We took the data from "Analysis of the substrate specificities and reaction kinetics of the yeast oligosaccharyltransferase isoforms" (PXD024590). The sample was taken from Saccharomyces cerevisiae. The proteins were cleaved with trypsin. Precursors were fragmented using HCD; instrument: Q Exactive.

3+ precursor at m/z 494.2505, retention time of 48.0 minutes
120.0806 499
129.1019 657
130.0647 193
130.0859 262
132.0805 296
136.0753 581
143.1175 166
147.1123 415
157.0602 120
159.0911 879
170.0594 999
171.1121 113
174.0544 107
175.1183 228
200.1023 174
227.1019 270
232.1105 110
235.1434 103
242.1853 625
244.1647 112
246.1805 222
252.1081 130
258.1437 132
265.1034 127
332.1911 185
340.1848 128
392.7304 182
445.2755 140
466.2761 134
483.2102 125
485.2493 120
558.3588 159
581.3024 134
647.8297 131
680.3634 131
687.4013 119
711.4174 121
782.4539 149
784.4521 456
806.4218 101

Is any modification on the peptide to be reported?
Yes, as follows: carbamidomethylation on C2.

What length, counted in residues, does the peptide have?
Length: 12 residues.

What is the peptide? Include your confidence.
WC[Carbamidomethyl]VNHPEILGQK
Confidence in the match: 0.99
Runners-up: n/a

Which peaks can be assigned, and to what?
y(1) at 147.1123 | y(3) at 332.1911 | y(4) at 445.2755 | y(5) at 558.3588 | y(6) at 687.4013 | y(7) at 784.4521 | y(7)++ at 392.7304 | y(11)++ at 647.8297 | y(1)-H2O at 129.1019 | y(1)-NH3 at 130.0859 | y(2)-NH3 at 258.1437 | int PEI at 340.1848 | imm W at 159.0911

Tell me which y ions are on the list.
y1, y3, y4, y5, y6, y7 and y11.

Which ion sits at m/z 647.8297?
The ion at m/z 647.8297 is y(11)++, corresponding to the last 11 residues (CVNHPEILGQK), charge 2+.

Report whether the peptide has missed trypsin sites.
No.

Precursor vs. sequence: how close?
theoretical_mz=494.2504; error=+0.3 ppm.